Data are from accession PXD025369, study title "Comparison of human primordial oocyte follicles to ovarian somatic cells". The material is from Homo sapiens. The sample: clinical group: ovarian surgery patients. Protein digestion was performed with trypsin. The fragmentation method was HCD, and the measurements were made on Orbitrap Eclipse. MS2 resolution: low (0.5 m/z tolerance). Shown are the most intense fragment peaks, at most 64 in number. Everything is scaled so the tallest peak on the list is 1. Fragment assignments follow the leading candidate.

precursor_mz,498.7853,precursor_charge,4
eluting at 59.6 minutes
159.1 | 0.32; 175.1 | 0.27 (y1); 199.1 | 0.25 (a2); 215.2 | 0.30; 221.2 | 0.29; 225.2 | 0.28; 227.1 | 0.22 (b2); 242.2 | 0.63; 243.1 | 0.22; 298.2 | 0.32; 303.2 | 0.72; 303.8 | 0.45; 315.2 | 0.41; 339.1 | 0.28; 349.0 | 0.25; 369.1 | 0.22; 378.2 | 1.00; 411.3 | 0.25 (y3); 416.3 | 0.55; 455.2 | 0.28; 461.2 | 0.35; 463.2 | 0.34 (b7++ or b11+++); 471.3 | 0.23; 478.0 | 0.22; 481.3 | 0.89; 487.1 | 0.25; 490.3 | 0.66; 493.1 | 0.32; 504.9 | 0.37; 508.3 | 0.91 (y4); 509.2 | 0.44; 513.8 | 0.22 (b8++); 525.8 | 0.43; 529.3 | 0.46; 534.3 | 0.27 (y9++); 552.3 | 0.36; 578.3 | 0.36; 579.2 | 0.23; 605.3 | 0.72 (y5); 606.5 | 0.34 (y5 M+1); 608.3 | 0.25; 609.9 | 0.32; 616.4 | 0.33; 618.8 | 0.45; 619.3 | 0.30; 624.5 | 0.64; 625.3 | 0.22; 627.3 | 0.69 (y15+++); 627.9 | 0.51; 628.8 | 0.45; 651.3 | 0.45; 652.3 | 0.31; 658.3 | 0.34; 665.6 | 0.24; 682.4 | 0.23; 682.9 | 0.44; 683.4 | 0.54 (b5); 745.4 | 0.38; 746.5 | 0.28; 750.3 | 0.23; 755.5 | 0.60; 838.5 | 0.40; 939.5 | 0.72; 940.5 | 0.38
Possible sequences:
1. ILHRYEITFTLPPVHR (prob. 99%)
Calculated monoisotopic mass: 1991.1105 Da | Error: +0.8 ppm | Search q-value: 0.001 | Protein's organism: Homo sapiens | Observed mass: 1991.112 Da